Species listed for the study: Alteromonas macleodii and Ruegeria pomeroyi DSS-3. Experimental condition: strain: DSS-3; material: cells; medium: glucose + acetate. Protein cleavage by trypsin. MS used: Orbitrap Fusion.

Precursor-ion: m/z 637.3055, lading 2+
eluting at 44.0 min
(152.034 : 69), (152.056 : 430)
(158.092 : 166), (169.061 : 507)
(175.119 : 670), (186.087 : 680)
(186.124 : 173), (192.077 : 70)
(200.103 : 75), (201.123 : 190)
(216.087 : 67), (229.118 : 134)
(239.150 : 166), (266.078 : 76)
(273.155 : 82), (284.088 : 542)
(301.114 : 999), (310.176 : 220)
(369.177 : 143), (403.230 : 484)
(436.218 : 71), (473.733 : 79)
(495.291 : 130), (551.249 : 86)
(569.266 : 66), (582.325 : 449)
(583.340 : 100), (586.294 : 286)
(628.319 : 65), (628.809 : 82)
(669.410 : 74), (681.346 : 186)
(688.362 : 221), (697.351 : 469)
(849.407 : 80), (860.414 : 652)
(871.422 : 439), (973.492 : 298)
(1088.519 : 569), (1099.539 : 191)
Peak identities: 310.176 = y2; 495.291 = y4; 582.325 = y5; 697.351 = y6; 860.414 = y7; 973.492 = y8; 1088.519 = y9; 186.087 = b2; 301.114 = b3; 169.061 = b2-NH3; 284.088 = b3-NH3; 158.092 = a2; 186.124 = internal GK; 201.123 = internal DL-CO; 229.118 = internal DL; 273.155 = internal SGK; 436.218 = internal SGKY
ID: GQDLYDSGKYK
Estimated probability: 99%
Theoretical neutral mass: 1272.5986 Da
Explained intensity: 60%
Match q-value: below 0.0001
Species: Ruegeria pomeroyi
Neutral mass: 1272.596 Da